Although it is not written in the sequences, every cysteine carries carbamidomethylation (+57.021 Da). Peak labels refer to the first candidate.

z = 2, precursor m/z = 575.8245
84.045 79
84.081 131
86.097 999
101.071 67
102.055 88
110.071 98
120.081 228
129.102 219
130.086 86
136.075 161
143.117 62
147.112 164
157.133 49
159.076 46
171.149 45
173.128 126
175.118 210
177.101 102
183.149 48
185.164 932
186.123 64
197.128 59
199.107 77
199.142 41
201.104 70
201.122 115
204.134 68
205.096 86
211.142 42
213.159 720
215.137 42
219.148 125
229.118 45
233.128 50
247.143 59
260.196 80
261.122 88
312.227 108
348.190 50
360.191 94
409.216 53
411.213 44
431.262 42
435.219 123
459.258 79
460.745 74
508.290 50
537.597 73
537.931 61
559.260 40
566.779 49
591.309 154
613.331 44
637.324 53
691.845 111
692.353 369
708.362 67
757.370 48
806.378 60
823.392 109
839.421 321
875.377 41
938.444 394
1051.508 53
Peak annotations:
147.112 → y1+
204.134 → y2+
348.190 → y4+
435.219 → y5+
591.309 → y7+
692.353 → y8+
839.421 → y9+
213.159 → b2+
312.227 → b3+
129.102 → y1-H2O+
130.086 → y1-NH3+
186.123 → y2-H2O+
411.213 → y9-H2O++
460.745 → y10-H2O++
185.164 → a2+
159.076 → int TG
171.149 → int VV-CO
199.142 → int VV
219.148 → int VF-CO
247.143 → int VF
84.081 → imm. K-NH3
86.097 → imm. L/I
120.081 → imm. F
ID: LVVFTGVSGSGK
Estimated confidence: firm, 99%
Other candidates: none in contention
Calculated mass: 1149.6394 Da
Explained intensity: 61%
Backbone bonds with an ion: 8 of 11
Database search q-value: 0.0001
Order taken from the database: L1-V2, G6-V7, G9-S10
Further peaks fit a co-eluting peptide: VLDDAEVFSR (2+, m/z 575.79): y1+ 175.118, y3+ 409.216, y5+ 637.324, y6+ 708.362, y7+ 823.392, y9+ 1051.508

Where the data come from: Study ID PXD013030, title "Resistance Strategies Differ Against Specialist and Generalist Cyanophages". Sample conditions: organism: Synechococcus; treatment: cyanophage infection. For digestion, trypsin was used. Data were collected with HCD fragmentation on Q Exactive.